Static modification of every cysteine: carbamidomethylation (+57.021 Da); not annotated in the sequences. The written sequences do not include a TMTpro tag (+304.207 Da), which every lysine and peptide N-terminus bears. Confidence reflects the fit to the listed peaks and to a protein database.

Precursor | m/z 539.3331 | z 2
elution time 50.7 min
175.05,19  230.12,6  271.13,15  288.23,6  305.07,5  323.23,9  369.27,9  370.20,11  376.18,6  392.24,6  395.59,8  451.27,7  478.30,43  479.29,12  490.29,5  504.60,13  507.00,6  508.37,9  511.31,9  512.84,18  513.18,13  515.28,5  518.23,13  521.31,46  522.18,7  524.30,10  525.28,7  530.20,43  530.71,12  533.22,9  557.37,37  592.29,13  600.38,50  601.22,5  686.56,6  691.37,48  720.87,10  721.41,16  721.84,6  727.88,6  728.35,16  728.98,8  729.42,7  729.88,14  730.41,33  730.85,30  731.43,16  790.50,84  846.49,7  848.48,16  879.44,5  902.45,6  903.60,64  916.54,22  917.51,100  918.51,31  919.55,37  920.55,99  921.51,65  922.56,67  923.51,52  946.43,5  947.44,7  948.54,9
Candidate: SEAVVIR
How sure: 0.99
Alternatives: none in contention
PTMs: only the fixed ones | Calculated monoisotopic mass: 1076.6514 Da | Mass error: +0.2 ppm | Explained intensity: 30% | Backbone bonds with an ion: 6 of 6 | Source protein: ATP phosphoribosyltransferase (hisG, A0A291Q3Y4) | Location: 177-183 | Species: Streptomyces formicae
Peak labels:
175.05,19 [y1]  230.12,6 [unknown]  271.13,15 [y2-NH3]  288.23,6 [y2]  305.07,5 [unknown]  323.23,9 [unknown]  369.27,9 [y3-H2O]  370.20,11 [y3-NH3]  376.18,6 [unknown]  392.24,6 [b1]  395.59,8 [unknown]  451.27,7 [unknown]  478.30,43 [unknown]  479.29,12 [unknown]  490.29,5 [unknown]  504.60,13 [unknown]  507.00,6 [unknown]  508.37,9 [unknown]  511.31,9 [unknown]  512.84,18 [unknown]  513.18,13 [unknown]  515.28,5 [unknown]  518.23,13 [unknown]  521.31,46 [b2]  522.18,7 [b2 iso1]  524.30,10 [unknown]  525.28,7 [unknown]  530.20,43 [precursor-H2O^2]  530.71,12 [unknown]  533.22,9 [unknown]  557.37,37 [y5]  592.29,13 [b3]  600.38,50 [unknown]  601.22,5 [unknown]  686.56,6 [y6]  691.37,48 [b4]  720.87,10 [unknown]  721.41,16 [unknown]  721.84,6 [unknown]  727.88,6 [unknown]  728.35,16 [unknown]  728.98,8 [unknown]  729.42,7 [unknown]  729.88,14 [unknown]  730.41,33 [unknown]  730.85,30 [unknown]  731.43,16 [unknown]  790.50,84 [b5]  846.49,7 [unknown]  848.48,16 [unknown]  879.44,5 [unknown]  902.45,6 [unknown]  903.60,64 [b6]  916.54,22 [unknown]  917.51,100 [unknown]  918.51,31 [unknown]  919.55,37 [unknown]  920.55,99 [unknown]  921.51,65 [unknown]  922.56,67 [unknown]  923.51,52 [unknown]  946.43,5 [unknown]  947.44,7 [unknown]  948.54,9 [unknown]

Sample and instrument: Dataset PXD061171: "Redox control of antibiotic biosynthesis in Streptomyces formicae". The biological source of the sample is Streptomyces formicae. Recorded for this sample: material: whole-cell biomass; medium: SFM agar; time: 5 days growth. Peptides were produced with trypsin as the protease. Setup: Orbitrap Eclipse, CID. Expect fragment mass errors of up to 0.5 m/z.